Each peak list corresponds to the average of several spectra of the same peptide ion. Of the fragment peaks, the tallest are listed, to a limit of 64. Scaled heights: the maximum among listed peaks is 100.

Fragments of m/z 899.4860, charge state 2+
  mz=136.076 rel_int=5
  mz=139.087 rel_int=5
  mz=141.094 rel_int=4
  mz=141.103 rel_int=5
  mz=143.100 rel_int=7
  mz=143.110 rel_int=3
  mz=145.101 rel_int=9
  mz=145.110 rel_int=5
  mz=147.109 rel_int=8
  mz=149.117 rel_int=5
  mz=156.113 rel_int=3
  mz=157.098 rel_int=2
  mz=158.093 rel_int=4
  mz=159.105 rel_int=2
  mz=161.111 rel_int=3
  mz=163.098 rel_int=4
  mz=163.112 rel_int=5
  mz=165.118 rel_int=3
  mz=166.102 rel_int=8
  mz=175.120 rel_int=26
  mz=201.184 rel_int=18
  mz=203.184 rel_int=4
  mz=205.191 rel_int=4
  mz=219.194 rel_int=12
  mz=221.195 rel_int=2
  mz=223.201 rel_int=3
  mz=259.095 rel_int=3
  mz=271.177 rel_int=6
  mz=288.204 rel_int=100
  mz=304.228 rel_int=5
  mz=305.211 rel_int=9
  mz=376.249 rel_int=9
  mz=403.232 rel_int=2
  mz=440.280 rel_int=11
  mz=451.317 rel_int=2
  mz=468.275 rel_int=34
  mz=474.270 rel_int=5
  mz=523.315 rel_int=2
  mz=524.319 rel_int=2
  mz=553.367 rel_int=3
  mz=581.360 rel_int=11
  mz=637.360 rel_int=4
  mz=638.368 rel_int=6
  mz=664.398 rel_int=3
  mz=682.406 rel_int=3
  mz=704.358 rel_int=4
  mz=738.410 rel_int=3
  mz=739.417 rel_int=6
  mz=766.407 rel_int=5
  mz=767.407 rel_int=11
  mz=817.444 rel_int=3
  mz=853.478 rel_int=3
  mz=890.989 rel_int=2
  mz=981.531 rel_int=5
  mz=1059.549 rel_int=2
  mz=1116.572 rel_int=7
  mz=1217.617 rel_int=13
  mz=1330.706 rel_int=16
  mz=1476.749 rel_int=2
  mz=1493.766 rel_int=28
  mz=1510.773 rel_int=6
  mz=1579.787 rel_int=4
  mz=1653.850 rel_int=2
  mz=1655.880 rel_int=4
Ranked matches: {"[iTRAQ8plex]-YLTGNQLTEADIR": 0.99}
Modified residues: an iTRAQ 8-plex tag on the N-terminus; Organism: Escherichia coli; Order not shown by the fragments: T8-E9
Peak assignments: 175.120 = y(1) +R | 288.204 = y(2) +I | 403.232 = y(3) +D | 474.270 = y(4) +A | 704.358 = y(6) +TE | 817.444 = y(7) +L | 1059.549 = y(9) +NQ | 1116.572 = y(10) +G | 1217.617 = y(11) +T | 1330.706 = y(12) +L | 468.275 = b(1) +[iTRAQ8plex]-Y | 581.360 = b(2) +L | 682.406 = b(3) +T | 853.478 = b(5) +GN | 981.531 = b(6) +Q | 1510.773 = b(11) | 158.093 = y(1)-NH3 | 271.177 = y(2)-NH3 | 664.398 = b(3)-H2O | 1493.766 = b(11)-NH3 | 440.280 = a(1) | 553.367 = a(2) | 890.989 = parent-NH3^2 | 136.076 = Y immonium | 305.211 = intact tag

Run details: The material is from Escherichia coli. Fragmentation used: HCD.